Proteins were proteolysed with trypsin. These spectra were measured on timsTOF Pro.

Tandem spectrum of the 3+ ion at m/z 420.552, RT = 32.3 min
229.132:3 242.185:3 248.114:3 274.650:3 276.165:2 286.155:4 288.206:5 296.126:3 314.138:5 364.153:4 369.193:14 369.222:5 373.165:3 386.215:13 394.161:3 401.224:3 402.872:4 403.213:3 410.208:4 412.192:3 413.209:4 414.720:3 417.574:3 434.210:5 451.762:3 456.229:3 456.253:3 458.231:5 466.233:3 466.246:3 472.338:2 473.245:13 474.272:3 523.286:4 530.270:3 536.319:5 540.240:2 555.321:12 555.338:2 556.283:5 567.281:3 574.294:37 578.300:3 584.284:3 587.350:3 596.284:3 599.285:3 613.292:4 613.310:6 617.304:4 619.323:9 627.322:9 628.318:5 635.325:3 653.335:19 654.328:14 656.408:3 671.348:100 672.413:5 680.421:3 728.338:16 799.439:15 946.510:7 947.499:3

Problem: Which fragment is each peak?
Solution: y3 +PNR 386.22; y4 +S 473.25; y5 +T 574.29; y6 +P 671.35; y7 +K 799.44; y8 +F 946.51; b3 +PSE 314.14; y3-NH3 369.19; y5-H2O 556.28; y6-H2O 653.34; b3-H2O 296.13; SEF internal 364.15; FKPT internal 474.27

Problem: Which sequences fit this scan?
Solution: PSEFKPTSPNR (99%)